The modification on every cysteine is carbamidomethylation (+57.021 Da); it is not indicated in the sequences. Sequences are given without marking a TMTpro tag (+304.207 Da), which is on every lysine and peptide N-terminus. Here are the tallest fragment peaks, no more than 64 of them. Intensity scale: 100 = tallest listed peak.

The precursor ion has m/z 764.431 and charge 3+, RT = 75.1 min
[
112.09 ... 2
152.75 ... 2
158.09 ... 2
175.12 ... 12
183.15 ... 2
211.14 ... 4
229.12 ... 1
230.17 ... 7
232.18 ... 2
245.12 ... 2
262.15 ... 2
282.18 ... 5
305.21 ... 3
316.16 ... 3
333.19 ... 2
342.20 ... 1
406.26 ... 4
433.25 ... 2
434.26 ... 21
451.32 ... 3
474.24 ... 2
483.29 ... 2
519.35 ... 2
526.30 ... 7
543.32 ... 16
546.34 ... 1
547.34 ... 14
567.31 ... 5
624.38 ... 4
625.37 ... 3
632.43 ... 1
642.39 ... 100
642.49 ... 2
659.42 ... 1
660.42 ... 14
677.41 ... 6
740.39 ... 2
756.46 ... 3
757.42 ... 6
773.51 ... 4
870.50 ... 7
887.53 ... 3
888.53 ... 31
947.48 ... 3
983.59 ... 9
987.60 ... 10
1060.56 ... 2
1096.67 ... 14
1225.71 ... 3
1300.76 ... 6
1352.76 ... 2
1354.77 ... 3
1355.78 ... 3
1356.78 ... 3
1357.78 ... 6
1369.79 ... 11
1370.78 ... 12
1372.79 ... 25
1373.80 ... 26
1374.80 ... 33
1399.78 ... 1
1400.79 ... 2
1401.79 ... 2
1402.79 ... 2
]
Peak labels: 305.21 -> intact tag, 451.32 -> y1, 567.31 -> b2, 677.41 -> y3, 757.42 -> y11-17(2+), 947.48 -> b6, 1060.56 -> b7
Assignment: FDPPEGIVIENVPEK (confidence 90%)
Mods: only the fixed ones
Monoisotopic mass: 2290.2706 Da

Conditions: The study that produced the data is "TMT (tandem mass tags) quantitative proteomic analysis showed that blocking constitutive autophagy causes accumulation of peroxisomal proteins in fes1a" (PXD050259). Sampled organism(s): Arabidopsis thaliana. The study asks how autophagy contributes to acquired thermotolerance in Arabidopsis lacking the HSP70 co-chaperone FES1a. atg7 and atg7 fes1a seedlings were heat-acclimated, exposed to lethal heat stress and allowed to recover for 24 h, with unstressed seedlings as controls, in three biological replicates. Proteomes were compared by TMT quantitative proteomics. Sample conditions: material: seedlings; medium: MS solid medium. The proteins were cleaved with trypsin. Data were collected with HCD fragmentation on Q Exactive HF.